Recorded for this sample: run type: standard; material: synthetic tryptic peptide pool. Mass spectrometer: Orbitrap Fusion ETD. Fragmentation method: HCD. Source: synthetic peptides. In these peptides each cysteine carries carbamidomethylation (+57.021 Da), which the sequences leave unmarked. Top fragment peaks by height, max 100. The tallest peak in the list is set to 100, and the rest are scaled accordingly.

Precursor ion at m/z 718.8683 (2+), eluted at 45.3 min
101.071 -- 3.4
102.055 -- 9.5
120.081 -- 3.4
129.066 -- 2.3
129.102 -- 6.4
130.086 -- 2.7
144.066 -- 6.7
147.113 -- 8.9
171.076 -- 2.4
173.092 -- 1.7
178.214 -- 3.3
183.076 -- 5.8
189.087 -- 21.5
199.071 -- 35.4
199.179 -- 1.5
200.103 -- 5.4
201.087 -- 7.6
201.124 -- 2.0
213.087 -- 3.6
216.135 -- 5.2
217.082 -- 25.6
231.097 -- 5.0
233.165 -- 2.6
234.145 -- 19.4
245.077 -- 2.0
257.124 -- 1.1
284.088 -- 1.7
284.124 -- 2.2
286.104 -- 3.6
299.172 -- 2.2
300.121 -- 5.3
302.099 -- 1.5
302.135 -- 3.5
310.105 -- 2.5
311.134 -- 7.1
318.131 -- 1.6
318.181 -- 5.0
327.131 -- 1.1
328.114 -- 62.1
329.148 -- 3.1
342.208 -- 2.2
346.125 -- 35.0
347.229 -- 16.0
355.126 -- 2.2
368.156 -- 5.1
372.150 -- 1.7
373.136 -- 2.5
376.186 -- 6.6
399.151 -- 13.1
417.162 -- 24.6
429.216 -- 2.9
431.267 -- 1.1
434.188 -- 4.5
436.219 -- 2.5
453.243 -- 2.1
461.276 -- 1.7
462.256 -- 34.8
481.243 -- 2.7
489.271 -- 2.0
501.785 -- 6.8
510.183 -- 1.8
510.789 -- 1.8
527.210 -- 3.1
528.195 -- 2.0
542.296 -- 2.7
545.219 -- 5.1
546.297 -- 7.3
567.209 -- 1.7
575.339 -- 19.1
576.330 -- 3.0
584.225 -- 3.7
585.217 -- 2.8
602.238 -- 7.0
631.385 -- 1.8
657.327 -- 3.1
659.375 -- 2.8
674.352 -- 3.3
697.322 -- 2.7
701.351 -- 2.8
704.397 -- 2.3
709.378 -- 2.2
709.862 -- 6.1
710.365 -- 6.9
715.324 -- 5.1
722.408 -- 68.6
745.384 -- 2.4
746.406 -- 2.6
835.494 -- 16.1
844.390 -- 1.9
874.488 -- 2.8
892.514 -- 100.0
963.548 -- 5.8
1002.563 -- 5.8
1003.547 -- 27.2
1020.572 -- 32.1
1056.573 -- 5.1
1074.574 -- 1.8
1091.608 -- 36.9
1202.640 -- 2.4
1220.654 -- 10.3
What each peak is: 147.113 is y1 | 234.145 is y2 | 347.229 is y3 | 462.256 is y4 | 575.339 is y5 | 722.408 is y6 | 835.494 is y7 | 892.514 is y8 | 1020.572 is y9 | 510.789 is y9++ | 1091.608 is y10 | 1220.654 is y11 | 217.082 is b2 | 346.125 is b3 | 417.162 is b4 | 545.219 is b5 | 602.238 is b6 | 715.324 is b7 | 129.102 is y1-H2O | 130.086 is y1-NH3 | 216.135 is y2-H2O | 704.397 is y6-H2O | 1002.563 is y9-H2O | 1003.547 is y9-NH3 | 501.785 is y9-H2O++ | 1074.574 is y10-NH3 | 1202.640 is y11-H2O | 199.071 is b2-H2O | 328.114 is b3-H2O | 399.151 is b4-H2O | 527.210 is b5-H2O | 528.195 is b5-NH3 | 584.225 is b6-H2O | 585.217 is b6-NH3 | 697.322 is b7-H2O | 844.390 is b8-H2O | 189.087 is a2 | 318.131 is a3 | 709.862 is parent-H2O++ | 173.092 is int. EA-CO | 183.076 is int. EA-H2O | 200.103 is int. AQ | 201.087 is int. EA | 201.124 is int. LS | 213.087 is int. TE-H2O | 231.097 is int. TE | 257.124 is int. AQG | 284.124 is int. TEA-H2O | 299.172 is int. QGI | 302.135 is int. TEA | 311.134 is int. EAQ-H2O | 318.181 is int. GIF | 329.148 is int. EAQ | 342.208 is int. IDL | 376.186 is int. FID | 431.267 is int. GIFI | 489.271 is int. IFID | 101.071 is Q immonium | 102.055 is E immonium | 120.081 is F immonium | 710.365 is parent-H2O++ iso1
Rank 1: DTEAQGIFIDLSK
Match probability: 99%
Lower-ranked matches: none found
Mods: none
Monoisotopic mass: 1435.7195 Da
Intensity explained: 87%
Cleavages seen: 11 of 12
Precursor neutral mass: 1435.722 Da
Cleavage: one end was not made by the enzyme
Stretches of unproven order: D1-T2